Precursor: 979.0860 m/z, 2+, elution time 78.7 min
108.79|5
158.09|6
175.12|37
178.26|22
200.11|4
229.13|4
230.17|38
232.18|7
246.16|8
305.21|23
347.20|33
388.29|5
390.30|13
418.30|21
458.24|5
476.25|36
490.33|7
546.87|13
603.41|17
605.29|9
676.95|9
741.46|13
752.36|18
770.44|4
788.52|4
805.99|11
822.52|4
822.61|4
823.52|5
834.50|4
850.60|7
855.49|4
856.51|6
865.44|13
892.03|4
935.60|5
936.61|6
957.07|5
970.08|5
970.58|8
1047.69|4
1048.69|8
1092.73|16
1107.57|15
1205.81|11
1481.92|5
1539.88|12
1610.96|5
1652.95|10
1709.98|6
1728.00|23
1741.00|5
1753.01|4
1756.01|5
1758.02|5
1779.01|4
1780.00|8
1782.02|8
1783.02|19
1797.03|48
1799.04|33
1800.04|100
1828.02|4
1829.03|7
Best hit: (tmtpro)-LK(tmtpro)ELIFEETAR
Confidence in the match: near certain, 99%
Chemical formula: C77[13C]14H151N17[15N]4O25
Calculated monoisotopic mass: 1956.1541 Da
Error: +1.7 ppm
Protein: Mitogen-activated protein kinase 1 (Mapk1, P63085)
Species: Mus musculus
Neutral mass: 1956.157 Da
Order not shown by the fragments: E3-L4
Ions assigned:
108.79|5 <?>
158.09|6 <y_1-NH3>
175.12|37 <y_1>
178.26|22 <?>
200.11|4 <?>
229.13|4 <y_2-NH3>
230.17|38 <?>
232.18|7 <?>
246.16|8 <y_2>
305.21|23 <whole tag>
347.20|33 <y_3>
388.29|5 <?>
390.30|13 <a_1>
418.30|21 <b_1>
458.24|5 <y_4-H2O>
476.25|36 <y_4>
490.33|7 <?>
546.87|13 <?>
603.41|17 <b_5²⁺>
605.29|9 <y_5>
676.95|9 <b_6²⁺>
741.46|13 <b_7²⁺>
752.36|18 <y_6>
770.44|4 <y_10²⁺>
788.52|4 <int K(tmtpro)ELI>
805.99|11 <b_8²⁺>
822.52|4 <?>
822.61|4 <a_2>
823.52|5 <?>
834.50|4 <?>
850.60|7 <b_2>
855.49|4 <?>
856.51|6 <b_9²⁺>
865.44|13 <y_7>
892.03|4 <b_10²⁺>
935.60|5 <?>
936.61|6 <?>
957.07|5 <?>
970.08|5 <parent-H2O²⁺>
970.58|8 <parent-NH3²⁺>
1047.69|4 <?>
1048.69|8 <?>
1092.73|16 <b_4>
1107.57|15 <y_9>
1205.81|11 <b_5>
1481.92|5 <b_7>
1539.88|12 <y_10>
1610.96|5 <b_8>
1652.95|10 <?>
1709.98|6 <?>
1728.00|23 <?>
1741.00|5 <?>
1753.01|4 <?>
1756.01|5 <?>
1758.02|5 <?>
1779.01|4 <?>
1780.00|8 <?>
1782.02|8 <?>
1783.02|19 <?>
1797.03|48 <?>
1799.04|33 <?>
1800.04|100 <?>
1828.02|4 <?>
1829.03|7 <?>

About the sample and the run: Taxonomy: Mus musculus. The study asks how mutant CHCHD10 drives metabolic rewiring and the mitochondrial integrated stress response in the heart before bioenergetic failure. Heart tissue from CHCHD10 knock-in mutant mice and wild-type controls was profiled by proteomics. Proteolysis: trypsin. For these measurements the instrument was Orbitrap Fusion Lumos and fragmentation was done by HCD.